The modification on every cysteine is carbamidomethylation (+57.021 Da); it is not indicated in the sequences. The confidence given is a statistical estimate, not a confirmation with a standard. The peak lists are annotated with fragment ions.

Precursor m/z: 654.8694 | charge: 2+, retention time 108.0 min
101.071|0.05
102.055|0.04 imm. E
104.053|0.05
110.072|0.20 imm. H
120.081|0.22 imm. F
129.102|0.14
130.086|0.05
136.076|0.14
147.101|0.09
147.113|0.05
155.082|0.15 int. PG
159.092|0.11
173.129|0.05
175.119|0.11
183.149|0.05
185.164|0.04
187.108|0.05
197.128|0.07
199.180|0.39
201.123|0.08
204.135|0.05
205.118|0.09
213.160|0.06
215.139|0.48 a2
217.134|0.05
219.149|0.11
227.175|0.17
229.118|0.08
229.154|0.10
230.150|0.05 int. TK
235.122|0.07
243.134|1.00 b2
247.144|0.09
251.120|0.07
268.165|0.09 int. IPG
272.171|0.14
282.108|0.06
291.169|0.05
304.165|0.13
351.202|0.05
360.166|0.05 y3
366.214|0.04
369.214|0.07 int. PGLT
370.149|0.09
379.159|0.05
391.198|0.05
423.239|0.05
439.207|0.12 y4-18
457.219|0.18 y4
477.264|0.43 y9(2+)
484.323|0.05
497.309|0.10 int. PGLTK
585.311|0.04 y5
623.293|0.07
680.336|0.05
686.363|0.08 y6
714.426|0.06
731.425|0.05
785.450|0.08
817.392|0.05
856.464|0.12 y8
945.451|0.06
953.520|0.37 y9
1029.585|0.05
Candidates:
1) IEIPGLTKPHGF - 99%
PTMs: none
Explained intensity: 51%
Bond coverage: 7 of 11
Protein match: Flagellar associated protein (CHLRE_14g614850v5, A0A2K3CXH6)
Residues: 1592-1603
Species: Chlamydomonas reinhardtii
Precursor neutral mass: 1307.724 Da
Order not fixed by the main ion series: I1-E2, G5-L6, H10-F12

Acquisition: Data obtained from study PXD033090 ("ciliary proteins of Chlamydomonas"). Sample origin: Chlamydomonas reinhardtii. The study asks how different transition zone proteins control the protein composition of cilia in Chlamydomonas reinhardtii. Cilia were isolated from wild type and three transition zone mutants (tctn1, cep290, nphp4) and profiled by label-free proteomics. Cilia isolated by pH shock deciliation and sucrose gradient; RIPA lysis, acetone precipitation, reduction/alkylation, trypsin digestion in SDC; nano-LC C18 (EASY-nLC1200) on Q Exactive HF-X, DDA top 20 HCD; label-free quantification. Recorded for this sample: strain: 21gr (CC-1690, mt+); genotype: wild type; material: cilia. The protein sample was treated with trypsin for digestion. Spectra were acquired by HCD fragmentation.